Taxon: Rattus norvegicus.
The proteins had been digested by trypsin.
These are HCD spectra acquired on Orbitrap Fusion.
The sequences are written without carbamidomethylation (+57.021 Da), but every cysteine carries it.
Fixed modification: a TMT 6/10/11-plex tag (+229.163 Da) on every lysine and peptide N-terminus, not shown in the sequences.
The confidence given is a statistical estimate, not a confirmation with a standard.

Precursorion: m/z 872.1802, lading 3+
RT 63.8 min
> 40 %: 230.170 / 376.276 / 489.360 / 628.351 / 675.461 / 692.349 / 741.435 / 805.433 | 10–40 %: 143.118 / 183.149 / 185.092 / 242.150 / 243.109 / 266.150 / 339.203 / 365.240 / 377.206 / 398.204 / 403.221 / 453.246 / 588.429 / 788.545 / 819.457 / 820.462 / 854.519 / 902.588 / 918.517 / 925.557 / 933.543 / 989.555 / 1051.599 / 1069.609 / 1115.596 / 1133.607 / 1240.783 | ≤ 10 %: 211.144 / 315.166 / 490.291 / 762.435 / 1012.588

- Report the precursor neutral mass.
  The value is 2613.519 Da, the product of (m/z − 1.00728) and 3.

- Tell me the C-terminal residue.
  The residue is lysine (K).

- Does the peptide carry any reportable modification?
  Yes. To report: oxidation on M1.

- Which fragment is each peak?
  183.149: internal-PL-CO
211.144: internal-PL
230.170: cleaved tag
242.150: internal-IQ
243.109: internal-QN
315.166: internal-NLS
339.203: internal-IQP
376.276: y1
377.206: b1
453.246: internal-PLQN
489.360: y2
490.291: b2
588.429: y3
628.351: b4-CH4SO
675.461: y4
692.349: b4
741.435: b5-CH4SO
788.545: y5
805.433: b5
854.519: b6-CH4SO
902.588: y6
918.517: b6
925.557: b7-CH4SO
989.555: b7
1012.588: b8-CH4SO
1069.609: b9-CH4SO
1115.596: b9-H2O
1133.607: b9
1240.783: y9

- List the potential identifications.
  M[Oxidation]ISDLIASGIQPLQNLSVLK [secure]

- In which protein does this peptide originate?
  Maleylacetoacetate isomerase (Gstz1, P57113), residues 101 to 120.